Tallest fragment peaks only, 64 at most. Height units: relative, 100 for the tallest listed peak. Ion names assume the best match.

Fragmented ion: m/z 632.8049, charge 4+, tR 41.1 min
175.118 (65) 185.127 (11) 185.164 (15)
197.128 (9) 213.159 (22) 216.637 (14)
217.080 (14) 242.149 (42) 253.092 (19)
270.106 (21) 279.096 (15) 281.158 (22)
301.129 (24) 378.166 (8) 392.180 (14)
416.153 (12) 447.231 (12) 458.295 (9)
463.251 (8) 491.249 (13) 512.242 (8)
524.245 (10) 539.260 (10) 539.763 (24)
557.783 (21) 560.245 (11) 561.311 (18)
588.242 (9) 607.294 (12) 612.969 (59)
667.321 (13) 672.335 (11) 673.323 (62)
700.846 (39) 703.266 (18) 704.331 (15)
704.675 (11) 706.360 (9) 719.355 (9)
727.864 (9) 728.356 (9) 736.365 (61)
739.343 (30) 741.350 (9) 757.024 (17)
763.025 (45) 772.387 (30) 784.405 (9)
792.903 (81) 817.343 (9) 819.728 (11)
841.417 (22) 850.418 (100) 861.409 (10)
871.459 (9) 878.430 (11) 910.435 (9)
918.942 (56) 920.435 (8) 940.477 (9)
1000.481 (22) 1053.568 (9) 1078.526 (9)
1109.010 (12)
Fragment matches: 175.118 is y1 +R, 216.637 is y3^2 +TR, 561.311 is y4 +E, 281.158 is y4^2, 878.430 is y7 +TTD, 557.783 is y9^2 +HV, 672.335 is y11^2 +TQ, 700.846 is y12^2 +G, 736.365 is y13^2 +A, 491.249 is y13^3, 792.903 is y14^2 +I, 850.418 is y15^2 +D, 918.942 is y16^2 +H, 612.969 is y16^3, 1000.481 is y17^2 +Y, 667.321 is y17^3, 739.343 is y19^3 +SE, 763.025 is y20^3 +A, 819.728 is y22^3 +GI, 242.149 is b3 +AGI, 861.409 is y7-NH3, 841.417 is y15-H2O^2, 910.435 is y16-NH3^2, 185.127 is int(IA), 217.080 is int(SE), 253.092 is int(HD), 301.129 is int(YH), 416.153 is int(YHD)
Assignment: AGIASEYHDIAGTQHVTTDETRR
How sure: very high
Chemical formula: C105H166N34O39 | Calculated monoisotopic mass: 2527.2051 Da | Mass error: -5.8 ppm | Explained intensity: 64% | Cleavages seen: 15 of 22 | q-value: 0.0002 | Source protein: 4-alpha-glucanotransferase (malQ, A0A0K2G9G5) | Position in protein: 17-39 | Protein's organism: Nitrospira moscoviensis | Measured neutral mass: 2527.190 Da

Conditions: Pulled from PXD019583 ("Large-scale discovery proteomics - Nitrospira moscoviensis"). This sample is of Nitrospira moscoviensis origin. The sample: run type: fraction series; strain: M-1; genome: NZ_CP011801.1; material: cells; medium: NOB mineral salts medium with nitrite; setting: membrane bioreactor, steady state; extract: soluble protein fraction, high pH reversed-phase fractionated; fraction: high pH fraction 3. The enzyme used for digestion was trypsin. Data acquired on Q Exactive.